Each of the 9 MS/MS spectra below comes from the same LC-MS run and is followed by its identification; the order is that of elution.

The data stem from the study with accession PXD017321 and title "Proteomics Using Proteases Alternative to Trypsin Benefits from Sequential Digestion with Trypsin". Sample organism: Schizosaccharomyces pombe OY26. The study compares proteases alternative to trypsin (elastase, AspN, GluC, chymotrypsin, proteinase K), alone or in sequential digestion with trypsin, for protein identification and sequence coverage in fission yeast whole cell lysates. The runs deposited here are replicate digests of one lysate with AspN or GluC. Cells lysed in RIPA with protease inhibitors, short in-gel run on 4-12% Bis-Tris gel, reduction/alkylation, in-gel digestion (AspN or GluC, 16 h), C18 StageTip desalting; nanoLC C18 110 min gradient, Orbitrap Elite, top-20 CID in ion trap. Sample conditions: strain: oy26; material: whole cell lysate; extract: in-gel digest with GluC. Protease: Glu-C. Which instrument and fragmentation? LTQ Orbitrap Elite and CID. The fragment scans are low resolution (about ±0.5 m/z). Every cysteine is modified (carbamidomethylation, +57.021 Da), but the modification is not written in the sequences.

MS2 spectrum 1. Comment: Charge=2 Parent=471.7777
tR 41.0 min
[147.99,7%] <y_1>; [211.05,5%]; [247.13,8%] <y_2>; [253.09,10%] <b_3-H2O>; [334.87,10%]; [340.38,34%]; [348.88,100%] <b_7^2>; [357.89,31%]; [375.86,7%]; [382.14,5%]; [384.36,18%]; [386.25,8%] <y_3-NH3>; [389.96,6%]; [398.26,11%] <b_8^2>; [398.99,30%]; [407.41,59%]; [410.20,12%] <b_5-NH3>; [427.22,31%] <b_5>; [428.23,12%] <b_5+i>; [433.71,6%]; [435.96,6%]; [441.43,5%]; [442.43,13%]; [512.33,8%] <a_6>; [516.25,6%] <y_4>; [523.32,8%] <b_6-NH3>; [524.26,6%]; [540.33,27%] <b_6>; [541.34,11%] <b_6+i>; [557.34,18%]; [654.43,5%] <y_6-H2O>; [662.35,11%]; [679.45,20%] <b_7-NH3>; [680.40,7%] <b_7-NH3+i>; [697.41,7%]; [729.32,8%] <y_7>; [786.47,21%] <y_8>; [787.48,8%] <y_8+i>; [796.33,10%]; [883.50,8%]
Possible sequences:
1. RGGGVLRVE, almost certain
Backbone bonds with an ion: 6 of 8; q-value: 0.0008; Protein's organism: Schizosaccharomyces pombe

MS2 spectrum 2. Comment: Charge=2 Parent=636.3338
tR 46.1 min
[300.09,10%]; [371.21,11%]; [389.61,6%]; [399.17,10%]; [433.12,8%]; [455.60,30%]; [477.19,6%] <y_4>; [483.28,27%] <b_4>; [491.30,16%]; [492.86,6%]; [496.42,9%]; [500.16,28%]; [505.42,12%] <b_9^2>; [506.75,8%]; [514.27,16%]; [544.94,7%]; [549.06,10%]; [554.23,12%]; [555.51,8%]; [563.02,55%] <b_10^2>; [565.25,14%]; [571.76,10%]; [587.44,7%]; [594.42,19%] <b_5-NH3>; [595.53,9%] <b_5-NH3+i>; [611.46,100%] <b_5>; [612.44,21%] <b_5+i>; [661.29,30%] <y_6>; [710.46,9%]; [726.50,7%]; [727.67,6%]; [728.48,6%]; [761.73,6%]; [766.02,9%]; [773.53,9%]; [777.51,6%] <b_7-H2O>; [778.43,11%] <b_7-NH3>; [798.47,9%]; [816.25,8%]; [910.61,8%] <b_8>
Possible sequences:
1. RVNIKPSDVDE, almost certain
Backbone bonds with an ion: 6 of 10; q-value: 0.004; Protein's organism: Schizosaccharomyces pombe

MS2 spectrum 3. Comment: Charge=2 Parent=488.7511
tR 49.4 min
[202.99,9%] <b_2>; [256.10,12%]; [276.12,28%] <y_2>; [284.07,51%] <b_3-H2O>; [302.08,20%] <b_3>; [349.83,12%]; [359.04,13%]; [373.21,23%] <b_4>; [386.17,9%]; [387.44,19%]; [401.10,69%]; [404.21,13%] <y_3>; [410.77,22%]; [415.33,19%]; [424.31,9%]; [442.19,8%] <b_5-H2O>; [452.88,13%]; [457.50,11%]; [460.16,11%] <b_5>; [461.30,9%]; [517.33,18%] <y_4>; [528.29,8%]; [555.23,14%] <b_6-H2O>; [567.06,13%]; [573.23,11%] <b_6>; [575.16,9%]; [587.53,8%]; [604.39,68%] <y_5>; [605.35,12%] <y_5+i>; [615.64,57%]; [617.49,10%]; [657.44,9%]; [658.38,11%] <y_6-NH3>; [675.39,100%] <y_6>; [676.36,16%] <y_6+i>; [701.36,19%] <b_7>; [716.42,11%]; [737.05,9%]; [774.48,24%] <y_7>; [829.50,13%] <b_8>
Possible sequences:
1. DSVASLQKE, almost certain
Backbone bonds with an ion: 7 of 8; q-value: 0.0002; Protein's organism: Schizosaccharomyces pombe

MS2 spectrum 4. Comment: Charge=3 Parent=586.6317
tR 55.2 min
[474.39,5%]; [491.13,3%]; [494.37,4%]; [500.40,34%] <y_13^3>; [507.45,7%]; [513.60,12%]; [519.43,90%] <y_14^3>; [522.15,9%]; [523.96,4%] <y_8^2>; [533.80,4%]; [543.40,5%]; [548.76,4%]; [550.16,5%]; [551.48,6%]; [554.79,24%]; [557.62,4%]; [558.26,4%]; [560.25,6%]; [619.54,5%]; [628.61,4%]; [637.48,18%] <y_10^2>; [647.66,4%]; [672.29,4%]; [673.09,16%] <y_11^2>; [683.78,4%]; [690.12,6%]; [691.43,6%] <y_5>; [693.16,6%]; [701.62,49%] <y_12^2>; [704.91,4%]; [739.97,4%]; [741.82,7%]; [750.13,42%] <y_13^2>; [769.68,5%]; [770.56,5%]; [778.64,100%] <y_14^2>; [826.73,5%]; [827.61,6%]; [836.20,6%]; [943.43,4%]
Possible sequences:
1. SDGPGANLVKKDWKNE, almost certain
Backbone bonds with an ion: 7 of 15; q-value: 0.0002; Protein's organism: Schizosaccharomyces pombe

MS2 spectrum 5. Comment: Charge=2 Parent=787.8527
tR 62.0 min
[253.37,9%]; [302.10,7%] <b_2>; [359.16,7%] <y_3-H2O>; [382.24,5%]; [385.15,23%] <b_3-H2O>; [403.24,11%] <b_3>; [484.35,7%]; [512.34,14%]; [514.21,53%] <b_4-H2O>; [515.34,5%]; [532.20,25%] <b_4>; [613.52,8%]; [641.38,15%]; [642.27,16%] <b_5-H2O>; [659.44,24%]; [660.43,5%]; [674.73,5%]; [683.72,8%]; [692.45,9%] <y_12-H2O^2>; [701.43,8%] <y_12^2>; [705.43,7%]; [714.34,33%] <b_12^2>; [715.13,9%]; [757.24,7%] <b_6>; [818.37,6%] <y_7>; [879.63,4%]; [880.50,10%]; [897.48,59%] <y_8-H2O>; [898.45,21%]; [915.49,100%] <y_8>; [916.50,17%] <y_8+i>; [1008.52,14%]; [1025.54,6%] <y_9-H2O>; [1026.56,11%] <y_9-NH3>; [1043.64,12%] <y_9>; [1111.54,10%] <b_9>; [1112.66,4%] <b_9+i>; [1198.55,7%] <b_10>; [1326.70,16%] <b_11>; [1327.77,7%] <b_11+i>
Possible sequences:
1. [+42.0106]-MQTEQPPKESQTE, almost certain
Backbone bonds with an ion: 10 of 12; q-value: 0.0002; Protein's organism: Schizosaccharomyces pombe

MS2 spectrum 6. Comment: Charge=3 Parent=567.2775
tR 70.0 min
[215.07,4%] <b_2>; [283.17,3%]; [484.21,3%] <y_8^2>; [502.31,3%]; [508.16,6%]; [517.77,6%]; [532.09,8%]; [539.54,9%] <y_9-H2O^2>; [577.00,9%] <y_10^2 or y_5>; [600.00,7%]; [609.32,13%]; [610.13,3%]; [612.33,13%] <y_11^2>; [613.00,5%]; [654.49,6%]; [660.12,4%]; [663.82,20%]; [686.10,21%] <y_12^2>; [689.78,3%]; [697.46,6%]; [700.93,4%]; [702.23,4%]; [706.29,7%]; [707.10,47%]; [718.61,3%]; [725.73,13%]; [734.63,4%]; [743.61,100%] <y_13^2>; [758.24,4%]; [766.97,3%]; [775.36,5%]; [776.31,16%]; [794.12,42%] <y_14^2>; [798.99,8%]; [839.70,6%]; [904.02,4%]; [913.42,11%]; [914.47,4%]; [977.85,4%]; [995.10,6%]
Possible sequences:
1. ITDFAGQYVKDADKE, almost certain
Backbone bonds with an ion: 5 of 14; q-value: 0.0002; Protein's organism: Schizosaccharomyces pombe

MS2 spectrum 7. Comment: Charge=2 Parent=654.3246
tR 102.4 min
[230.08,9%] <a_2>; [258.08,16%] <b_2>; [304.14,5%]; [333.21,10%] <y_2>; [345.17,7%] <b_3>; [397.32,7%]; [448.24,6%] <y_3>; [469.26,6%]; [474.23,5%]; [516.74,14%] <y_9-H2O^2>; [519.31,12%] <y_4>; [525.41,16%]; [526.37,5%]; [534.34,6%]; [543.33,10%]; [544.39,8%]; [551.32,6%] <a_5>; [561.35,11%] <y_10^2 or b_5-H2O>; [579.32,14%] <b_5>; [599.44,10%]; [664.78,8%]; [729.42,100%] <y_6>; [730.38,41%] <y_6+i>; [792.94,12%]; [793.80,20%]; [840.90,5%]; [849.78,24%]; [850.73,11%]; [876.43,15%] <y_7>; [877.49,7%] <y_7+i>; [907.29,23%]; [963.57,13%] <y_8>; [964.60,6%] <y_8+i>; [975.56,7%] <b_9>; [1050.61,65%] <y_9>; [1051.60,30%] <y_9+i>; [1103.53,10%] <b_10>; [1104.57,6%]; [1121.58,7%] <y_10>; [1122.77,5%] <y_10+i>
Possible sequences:
1. WASSFPLADKW, almost certain
Backbone bonds with an ion: 9 of 10; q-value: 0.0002; Protein's organism: Schizosaccharomyces pombe

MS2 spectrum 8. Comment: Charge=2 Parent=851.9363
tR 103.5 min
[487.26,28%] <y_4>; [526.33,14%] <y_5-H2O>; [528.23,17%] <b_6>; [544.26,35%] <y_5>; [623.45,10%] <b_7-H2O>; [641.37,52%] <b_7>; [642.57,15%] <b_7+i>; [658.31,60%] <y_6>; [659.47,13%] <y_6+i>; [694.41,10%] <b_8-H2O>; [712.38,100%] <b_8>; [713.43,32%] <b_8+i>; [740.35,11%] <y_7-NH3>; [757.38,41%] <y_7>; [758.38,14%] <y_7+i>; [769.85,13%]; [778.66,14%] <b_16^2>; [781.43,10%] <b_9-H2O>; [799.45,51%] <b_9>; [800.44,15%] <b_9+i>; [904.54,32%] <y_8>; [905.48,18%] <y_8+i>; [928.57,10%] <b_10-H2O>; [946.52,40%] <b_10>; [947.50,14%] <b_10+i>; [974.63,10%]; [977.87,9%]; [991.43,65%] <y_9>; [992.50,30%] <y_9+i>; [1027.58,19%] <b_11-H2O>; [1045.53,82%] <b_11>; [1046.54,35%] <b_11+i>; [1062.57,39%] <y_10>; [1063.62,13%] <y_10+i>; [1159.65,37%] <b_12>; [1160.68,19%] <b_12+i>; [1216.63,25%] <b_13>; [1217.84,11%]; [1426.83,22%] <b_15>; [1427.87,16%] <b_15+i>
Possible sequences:
1. ADAAKALASFVNGPIEE, almost certain
Backbone bonds with an ion: 10 of 16; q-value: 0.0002; Protein's organism: Schizosaccharomyces pombe

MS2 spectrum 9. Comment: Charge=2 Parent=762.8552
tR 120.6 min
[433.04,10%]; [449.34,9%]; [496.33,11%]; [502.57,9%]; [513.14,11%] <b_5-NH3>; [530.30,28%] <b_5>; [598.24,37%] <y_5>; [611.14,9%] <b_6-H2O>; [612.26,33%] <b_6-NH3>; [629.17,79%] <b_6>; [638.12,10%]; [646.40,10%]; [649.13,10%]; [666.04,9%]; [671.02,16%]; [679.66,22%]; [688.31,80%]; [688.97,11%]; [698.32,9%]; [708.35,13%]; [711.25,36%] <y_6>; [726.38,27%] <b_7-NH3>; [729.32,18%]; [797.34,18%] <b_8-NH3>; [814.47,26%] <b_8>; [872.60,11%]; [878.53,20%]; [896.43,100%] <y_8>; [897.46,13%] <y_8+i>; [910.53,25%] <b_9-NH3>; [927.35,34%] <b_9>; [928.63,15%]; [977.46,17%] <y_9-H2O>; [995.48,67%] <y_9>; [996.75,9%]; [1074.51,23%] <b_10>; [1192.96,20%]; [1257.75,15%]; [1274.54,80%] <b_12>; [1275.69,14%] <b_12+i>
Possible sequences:
1. NNSDVVNAIM[+15.9949]SLTM, highly likely
Backbone bonds with an ion: 6 of 13; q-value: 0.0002; Protein's organism: Schizosaccharomyces pombe